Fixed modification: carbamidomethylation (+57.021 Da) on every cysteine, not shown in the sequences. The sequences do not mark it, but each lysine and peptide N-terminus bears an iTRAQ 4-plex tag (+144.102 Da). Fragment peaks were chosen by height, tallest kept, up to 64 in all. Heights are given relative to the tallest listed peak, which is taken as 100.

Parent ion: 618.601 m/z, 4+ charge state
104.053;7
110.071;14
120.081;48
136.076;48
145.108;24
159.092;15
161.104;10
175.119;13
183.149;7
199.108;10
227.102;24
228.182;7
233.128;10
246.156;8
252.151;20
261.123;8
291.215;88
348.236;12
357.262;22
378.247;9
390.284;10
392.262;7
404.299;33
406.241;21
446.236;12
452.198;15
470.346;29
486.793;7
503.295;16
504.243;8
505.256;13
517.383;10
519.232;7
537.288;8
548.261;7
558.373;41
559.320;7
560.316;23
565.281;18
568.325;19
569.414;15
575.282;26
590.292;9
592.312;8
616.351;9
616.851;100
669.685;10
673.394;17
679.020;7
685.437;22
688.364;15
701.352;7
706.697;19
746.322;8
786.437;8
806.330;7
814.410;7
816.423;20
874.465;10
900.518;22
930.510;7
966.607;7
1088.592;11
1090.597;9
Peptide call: VLIVSEDPELPYMRPPLSK - 0.99
Mods: only the fixed ones; Chemical formula: C108[13C]6H187N25[15N]2O31S; Share of listed intensity explained: 41%; Protein's organism: Mus musculus; Precursor neutral mass: 2470.375 Da
Ion assignments:
104.053;7 = Imm-M
110.071;14 = ?
120.081;48 = ?
136.076;48 = Imm-Y
145.108;24 = whole tag
159.092;15 = ?
161.104;10 = ?
175.119;13 = ?
183.149;7 = ?
199.108;10 = ?
227.102;24 = ?
228.182;7 = ?
233.128;10 = ?
246.156;8 = ?
252.151;20 = ?
261.123;8 = ?
291.215;88 = y1
348.236;12 = ?
357.262;22 = b2
378.247;9 = y2
390.284;10 = ?
392.262;7 = ?
404.299;33 = ?
406.241;21 = ?
446.236;12 = ?
452.198;15 = ?
470.346;29 = b3
486.793;7 = y7++
503.295;16 = ?
504.243;8 = ?
505.256;13 = ?
517.383;10 = ?
519.232;7 = ?
537.288;8 = ?
548.261;7 = int. PYMR
558.373;41 = ?
559.320;7 = y8-H2O++
560.316;23 = ?
565.281;18 = ?
568.325;19 = y8++
569.414;15 = b4
575.282;26 = ?
590.292;9 = ?
592.312;8 = ?
616.351;9 = ?
616.851;100 = y9++
669.685;10 = ?
673.394;17 = y10++
679.020;7 = ?
685.437;22 = y5
688.364;15 = ?
701.352;7 = ?
706.697;19 = ?
746.322;8 = ?
786.437;8 = y12++
806.330;7 = ?
814.410;7 = ?
816.423;20 = ?
874.465;10 = ?
900.518;22 = b7
930.510;7 = ?
966.607;7 = ?
1088.592;11 = ?
1090.597;9 = ?

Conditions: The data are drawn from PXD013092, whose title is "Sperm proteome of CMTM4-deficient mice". The sample analysed here came from Mus musculus. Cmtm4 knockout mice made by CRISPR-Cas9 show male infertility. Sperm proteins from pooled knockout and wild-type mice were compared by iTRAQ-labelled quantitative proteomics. The digesting enzyme was trypsin. Measured on Q Exactive.